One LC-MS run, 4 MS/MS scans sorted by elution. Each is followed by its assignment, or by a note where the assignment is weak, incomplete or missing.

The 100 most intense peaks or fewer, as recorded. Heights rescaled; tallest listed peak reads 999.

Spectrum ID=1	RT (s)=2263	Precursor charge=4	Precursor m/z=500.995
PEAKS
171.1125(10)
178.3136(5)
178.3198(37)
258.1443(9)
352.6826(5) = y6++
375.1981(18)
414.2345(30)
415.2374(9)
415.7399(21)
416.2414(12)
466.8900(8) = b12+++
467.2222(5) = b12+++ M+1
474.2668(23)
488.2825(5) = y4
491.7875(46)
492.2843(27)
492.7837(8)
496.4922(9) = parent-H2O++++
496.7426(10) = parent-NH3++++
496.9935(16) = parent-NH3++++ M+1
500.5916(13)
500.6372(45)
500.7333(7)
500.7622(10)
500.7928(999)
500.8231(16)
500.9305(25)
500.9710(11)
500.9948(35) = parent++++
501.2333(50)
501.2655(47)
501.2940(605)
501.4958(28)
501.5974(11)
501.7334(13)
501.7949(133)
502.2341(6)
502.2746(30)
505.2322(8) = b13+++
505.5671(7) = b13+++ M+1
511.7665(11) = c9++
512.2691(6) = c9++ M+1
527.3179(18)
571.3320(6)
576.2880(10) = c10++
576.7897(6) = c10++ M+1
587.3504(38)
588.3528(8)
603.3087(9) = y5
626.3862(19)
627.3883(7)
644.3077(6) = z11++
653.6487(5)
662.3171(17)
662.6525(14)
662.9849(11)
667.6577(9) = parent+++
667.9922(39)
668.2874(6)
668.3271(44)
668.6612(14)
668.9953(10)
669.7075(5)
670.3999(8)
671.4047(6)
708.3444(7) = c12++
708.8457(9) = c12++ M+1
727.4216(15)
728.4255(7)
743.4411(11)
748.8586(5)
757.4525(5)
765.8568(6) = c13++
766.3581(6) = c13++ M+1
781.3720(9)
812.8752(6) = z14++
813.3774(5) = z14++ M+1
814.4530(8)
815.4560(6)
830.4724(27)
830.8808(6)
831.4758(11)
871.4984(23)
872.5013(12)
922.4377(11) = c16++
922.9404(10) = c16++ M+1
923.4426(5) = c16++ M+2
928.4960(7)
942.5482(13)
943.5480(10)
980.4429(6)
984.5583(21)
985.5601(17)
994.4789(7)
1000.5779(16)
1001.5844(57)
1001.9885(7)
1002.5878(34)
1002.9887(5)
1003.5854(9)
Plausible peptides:
- GRFEAHHGIEYTDEALR - 99%
Neutral mass: 1999.951 Da
Another precursor seems to contribute: GLSGVLVNNK, charge 2, m/z 500.79; its peaks: b2 171.1125, b3 258.1443, y3 375.1981, b5 414.2345, y4 474.2668, b6 527.3179, y5 587.3504, b7 626.3862, y7 743.4411, y8 830.4724

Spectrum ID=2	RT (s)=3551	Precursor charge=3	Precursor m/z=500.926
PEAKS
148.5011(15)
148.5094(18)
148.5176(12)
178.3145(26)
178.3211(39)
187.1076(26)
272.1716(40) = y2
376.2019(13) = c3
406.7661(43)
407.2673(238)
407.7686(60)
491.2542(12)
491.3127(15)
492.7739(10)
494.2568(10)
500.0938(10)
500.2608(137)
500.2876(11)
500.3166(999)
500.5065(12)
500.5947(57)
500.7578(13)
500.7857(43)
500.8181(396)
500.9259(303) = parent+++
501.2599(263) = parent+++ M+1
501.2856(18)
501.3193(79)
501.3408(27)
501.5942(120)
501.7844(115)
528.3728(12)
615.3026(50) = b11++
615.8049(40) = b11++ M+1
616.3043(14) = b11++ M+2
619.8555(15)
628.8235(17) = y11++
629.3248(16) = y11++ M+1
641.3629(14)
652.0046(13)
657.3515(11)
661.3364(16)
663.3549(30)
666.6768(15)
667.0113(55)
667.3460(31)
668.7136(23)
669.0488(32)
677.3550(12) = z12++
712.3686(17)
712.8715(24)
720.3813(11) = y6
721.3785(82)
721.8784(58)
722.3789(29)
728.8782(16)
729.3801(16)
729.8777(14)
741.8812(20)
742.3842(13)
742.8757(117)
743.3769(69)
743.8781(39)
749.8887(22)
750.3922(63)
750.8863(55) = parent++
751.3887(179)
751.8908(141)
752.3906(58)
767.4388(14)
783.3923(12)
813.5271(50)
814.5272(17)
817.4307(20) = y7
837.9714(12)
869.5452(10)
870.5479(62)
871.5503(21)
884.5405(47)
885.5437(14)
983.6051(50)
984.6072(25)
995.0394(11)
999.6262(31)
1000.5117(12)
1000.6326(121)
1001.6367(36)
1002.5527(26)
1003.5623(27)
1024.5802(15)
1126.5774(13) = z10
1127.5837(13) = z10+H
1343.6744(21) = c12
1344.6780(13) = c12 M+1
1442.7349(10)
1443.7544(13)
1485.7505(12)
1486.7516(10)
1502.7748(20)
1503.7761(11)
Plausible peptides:
- MLNDPIPPHVDPR - 90%
Neutral mass: 1499.756 Da

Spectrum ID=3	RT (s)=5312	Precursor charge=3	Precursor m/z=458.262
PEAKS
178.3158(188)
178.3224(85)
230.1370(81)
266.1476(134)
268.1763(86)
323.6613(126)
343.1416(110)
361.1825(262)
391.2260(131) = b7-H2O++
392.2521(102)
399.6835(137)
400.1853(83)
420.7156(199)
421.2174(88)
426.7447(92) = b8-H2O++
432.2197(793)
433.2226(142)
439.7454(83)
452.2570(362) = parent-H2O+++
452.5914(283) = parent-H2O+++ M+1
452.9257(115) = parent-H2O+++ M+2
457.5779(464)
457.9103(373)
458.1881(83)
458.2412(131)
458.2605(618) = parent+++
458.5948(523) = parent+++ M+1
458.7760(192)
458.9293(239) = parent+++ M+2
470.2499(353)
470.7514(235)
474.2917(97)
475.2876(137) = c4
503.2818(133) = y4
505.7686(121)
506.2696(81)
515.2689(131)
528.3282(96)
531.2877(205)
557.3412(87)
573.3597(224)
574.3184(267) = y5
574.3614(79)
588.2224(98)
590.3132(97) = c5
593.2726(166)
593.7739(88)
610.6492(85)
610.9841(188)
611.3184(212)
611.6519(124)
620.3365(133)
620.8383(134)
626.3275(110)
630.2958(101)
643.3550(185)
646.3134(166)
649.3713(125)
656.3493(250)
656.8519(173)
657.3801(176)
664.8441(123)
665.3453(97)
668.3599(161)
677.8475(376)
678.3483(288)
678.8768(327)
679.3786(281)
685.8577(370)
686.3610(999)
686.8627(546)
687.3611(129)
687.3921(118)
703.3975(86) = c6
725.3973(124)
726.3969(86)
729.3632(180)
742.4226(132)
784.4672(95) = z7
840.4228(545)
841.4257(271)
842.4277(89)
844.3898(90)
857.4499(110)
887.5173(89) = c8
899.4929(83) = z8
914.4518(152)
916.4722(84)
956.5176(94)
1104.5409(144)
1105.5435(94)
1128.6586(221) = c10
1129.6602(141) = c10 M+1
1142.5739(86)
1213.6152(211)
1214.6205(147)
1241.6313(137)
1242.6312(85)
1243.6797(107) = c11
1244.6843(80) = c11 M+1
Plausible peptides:
- ESLKDLLALQDK - 99%
Neutral mass: 1371.764 Da
Another precursor seems to contribute: LHLFDVDVADAR, charge 3, m/z 457.58; its peaks: y3 361.1825, y4 432.2197, y5 531.2877, b5 626.3275, y6 646.3134, b6 725.3973, b7 840.4228

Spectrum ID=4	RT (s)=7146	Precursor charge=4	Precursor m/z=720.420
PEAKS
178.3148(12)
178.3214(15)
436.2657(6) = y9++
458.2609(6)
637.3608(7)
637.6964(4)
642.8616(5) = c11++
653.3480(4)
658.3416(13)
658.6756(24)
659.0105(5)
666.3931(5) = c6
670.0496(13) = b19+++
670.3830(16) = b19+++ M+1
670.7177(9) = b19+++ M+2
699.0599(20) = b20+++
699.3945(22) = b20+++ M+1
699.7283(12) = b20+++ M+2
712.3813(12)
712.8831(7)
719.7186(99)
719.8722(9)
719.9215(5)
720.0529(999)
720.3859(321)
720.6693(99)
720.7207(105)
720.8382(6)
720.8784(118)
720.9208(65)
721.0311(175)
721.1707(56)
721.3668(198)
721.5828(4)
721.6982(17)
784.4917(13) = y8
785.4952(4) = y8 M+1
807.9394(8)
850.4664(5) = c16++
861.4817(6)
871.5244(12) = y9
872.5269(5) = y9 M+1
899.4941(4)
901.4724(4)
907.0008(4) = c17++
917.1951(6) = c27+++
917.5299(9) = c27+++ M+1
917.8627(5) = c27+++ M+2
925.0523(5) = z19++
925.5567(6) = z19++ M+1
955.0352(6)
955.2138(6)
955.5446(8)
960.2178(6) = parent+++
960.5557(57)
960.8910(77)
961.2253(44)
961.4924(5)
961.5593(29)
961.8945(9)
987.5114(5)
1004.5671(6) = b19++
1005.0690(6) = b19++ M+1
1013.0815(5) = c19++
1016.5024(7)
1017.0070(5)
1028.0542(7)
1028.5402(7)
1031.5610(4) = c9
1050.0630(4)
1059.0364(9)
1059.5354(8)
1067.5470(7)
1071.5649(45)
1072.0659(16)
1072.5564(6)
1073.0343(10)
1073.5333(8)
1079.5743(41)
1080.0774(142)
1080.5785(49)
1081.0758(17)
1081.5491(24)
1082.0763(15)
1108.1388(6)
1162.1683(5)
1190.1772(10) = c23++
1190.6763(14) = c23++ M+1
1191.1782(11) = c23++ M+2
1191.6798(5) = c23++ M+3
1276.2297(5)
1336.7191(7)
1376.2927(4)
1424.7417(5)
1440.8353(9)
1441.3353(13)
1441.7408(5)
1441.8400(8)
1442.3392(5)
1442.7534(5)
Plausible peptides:
- SLPTLHDLHRPLGSTGLLVSPLGLGTVK - 45%
- SLPTLHDLHRPLGSTGILVSPLGLGTVK - 45%
The sequence fits with Ile and with Leu.
Neutral mass: 2877.651 Da

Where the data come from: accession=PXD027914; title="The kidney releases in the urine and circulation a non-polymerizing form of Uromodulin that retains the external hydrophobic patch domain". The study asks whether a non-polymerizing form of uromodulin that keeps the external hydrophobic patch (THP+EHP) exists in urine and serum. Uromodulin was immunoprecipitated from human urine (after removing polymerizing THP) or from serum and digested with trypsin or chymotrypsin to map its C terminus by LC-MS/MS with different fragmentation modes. Recorded for this sample: organism: Homo sapiens; method: Orbitrap Fusion Lumos, trypsin digest, EThcD. Enzyme used for proteolysis: trypsin. Fragmented by EThcD.